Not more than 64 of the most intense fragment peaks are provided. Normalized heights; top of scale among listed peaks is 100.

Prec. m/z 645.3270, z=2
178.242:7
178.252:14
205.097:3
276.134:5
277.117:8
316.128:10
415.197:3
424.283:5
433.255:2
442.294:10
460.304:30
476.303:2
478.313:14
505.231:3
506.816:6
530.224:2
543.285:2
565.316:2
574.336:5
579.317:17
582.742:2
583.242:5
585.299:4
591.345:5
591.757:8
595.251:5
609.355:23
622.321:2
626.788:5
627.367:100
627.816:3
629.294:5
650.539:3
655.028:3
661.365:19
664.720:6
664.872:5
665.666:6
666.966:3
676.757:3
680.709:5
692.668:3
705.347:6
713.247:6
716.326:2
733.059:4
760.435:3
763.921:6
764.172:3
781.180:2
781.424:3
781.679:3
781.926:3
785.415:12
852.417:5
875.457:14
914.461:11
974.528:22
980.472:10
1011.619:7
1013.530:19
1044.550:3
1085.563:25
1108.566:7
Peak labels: 205.10 [y1], 276.13 [y2], 316.13 [b2], 415.20 [b3], 530.22 [b4], 543.29 [b10 2+], 574.34 [y5], 629.29 [b5], 661.37 [y6], 716.33 [b6], 760.44 [y7], 875.46 [y8], 974.53 [y9], 1085.56 [b10]
Best match: WEVDVSGKIAW (confidence 0.99)
Formula: C61H88N14O17 | Explained intensity: 22% | Backbone bonds with an ion: 7 of 10 | Taxon: Homo sapiens | Precursor neutral mass: 1288.639 Da | Order not shown by the fragments: W1-E2, G7-I9
Apparently also in the isolation window: FEVESLFQKY [z=2] - 277.12 [b2], 505.23 [b4], 585.30 [y4], 705.35 [b6], 785.42 [y6], 852.42 [b7], 914.46 [y7], 980.47 [b8], 1013.53 [y8], 1108.57 [b9]

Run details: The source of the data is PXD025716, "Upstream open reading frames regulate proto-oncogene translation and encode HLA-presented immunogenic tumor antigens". This sample is of Homo sapiens origin. No protease digestion was performed before the peptides were measured. Fragmentation: CID.